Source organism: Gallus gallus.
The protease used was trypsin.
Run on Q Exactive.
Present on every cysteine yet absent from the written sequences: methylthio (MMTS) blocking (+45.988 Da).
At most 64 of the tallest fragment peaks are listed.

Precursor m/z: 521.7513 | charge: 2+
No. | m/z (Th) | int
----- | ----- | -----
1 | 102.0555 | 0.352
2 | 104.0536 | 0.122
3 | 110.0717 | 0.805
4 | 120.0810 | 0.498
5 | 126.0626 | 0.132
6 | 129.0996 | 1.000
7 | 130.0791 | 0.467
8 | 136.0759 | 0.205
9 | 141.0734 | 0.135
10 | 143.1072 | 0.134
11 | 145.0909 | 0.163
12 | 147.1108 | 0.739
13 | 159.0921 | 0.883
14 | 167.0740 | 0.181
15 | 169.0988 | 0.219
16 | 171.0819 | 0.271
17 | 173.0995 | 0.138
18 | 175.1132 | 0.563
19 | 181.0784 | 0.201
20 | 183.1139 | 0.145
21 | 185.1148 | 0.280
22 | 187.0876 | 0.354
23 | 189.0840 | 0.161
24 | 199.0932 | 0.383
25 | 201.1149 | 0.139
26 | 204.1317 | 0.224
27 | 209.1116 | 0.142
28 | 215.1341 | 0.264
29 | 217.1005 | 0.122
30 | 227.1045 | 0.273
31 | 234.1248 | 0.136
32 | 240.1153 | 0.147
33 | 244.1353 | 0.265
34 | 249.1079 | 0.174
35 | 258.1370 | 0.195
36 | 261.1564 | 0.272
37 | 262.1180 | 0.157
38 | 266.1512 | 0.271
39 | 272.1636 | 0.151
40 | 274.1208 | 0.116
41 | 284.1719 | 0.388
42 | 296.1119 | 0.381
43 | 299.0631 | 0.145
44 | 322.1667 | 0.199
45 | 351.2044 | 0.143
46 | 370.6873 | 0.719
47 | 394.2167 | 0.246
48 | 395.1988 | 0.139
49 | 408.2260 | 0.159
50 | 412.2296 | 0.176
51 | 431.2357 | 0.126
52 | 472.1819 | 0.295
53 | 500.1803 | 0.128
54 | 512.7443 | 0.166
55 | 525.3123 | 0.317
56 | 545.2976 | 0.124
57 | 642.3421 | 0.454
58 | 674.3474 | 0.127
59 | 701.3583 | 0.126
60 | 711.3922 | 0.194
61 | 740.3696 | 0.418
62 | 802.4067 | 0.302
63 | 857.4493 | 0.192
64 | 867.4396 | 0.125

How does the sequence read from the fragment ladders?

With a charge of 2+, the precursor at m/z 521.7513 amounts to 1041.488 Da as a neutral molecule.

y series from the C-terminal end, starting value H2O + H+ (19.018):
y1 147.1108: +128.0930 = K
y2 284.1719: +137.0611 = H
y3 412.2296: +128.0577 = Q
y4 525.3123: +113.0827 = L/I
y5 711.3922: +186.0799 = W
How far from the last y ion to MH+? 331.10 = a gap, left open

Result: <gap 331.10>WLQHK, incomplete where a mass is shown. Mass does not tell L from I, so L stands for either.

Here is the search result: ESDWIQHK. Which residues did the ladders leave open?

ESD weighs 331.102, for the gap of 331.10.
The whole peptide comes to 1041.488 Da, against 1041.488 measured.

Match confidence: almost certain
Peaks accounted for: 147.1108 (y(1)) | 284.1719 (y(2)) | 412.2296 (y(3)) | 525.3123 (y(4)) | 711.3922 (y(5)) | 394.2167 (y(3)-H2O) | 395.1988 (y(3)-NH3) | 500.1803 (b(4)-H2O) | 102.0555 (a(1)) | 189.0840 (a(2)) | 512.7443 (parent-H2O^2) | 110.0717 (immonium H) | 159.0921 (immonium W)